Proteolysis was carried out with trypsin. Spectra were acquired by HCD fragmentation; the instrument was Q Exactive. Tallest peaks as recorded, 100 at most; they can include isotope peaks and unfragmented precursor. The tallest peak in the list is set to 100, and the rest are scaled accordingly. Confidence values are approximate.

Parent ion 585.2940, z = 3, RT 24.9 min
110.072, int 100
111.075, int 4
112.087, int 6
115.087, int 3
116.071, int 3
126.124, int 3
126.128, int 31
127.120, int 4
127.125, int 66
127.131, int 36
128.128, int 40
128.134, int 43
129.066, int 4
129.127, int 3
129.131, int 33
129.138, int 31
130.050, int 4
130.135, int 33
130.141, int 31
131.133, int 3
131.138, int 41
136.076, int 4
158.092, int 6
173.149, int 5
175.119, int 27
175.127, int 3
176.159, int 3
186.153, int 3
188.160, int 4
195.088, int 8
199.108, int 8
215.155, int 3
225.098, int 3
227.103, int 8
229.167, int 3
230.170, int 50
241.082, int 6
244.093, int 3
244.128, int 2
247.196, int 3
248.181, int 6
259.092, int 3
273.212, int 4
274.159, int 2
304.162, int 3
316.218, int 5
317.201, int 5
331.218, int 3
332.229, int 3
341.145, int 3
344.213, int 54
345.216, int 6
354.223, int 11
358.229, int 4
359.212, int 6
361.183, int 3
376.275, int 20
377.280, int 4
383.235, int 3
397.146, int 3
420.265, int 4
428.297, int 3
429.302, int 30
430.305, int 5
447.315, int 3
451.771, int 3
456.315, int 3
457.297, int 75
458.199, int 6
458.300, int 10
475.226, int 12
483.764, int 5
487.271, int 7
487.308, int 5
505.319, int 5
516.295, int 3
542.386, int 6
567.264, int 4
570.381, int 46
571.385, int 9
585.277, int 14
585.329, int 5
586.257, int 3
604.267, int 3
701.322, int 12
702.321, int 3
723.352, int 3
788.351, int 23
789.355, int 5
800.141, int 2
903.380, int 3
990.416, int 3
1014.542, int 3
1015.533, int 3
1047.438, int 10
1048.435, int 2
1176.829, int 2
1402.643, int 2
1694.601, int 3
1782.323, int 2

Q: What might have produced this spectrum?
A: (+229.16)-NIIHGSDSPENGER [secure]

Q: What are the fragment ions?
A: 110.072 imm H, 111.075 imm H isotope, 112.087 imm R-NH3, 126.124 reporter, 126.128 reporter, 127.120 reporter, 127.125 reporter, 127.131 reporter, 128.128 reporter, 128.134 reporter, 129.127 reporter, 129.131 reporter, 129.138 reporter, 130.135 reporter, 130.141 reporter, 131.133 reporter, 131.138 reporter, 158.092 y1-NH3, 175.119 y1, 195.088 internal HG, 199.108 internal PE-CO, 227.103 internal PE, 230.170 intact tag, 244.093 internal EN, 304.162 y2, 316.218 a1, 341.145 internal PEN, 344.213 b1, 345.216 b1 isotope, 354.223 b4++, 361.183 y3, 397.146 internal HGSD, 429.302 a2, 430.305 a2 isotope, 457.297 b2, 458.199 y4-NH3, 458.300 b2 isotope, 475.226 y4, 483.764 b7++, 542.386 a3, 570.381 b3, 571.385 b3 isotope, 604.267 y5, 701.322 y6, 702.321 y6 isotope, 788.351 y7, 789.355 y7 isotope, 903.380 y8, 990.416 y9, 1047.438 y10, 1048.435 y10 isotope

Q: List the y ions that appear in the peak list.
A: y1, y2, y3, y4, y5, y6, y7, y8, y9 and y10.

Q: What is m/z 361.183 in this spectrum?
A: That's y3 at m/z 361.183, in other words the last 3 residues (GER), charge 1+.

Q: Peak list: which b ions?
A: b1, b2, b3, b4 and b7.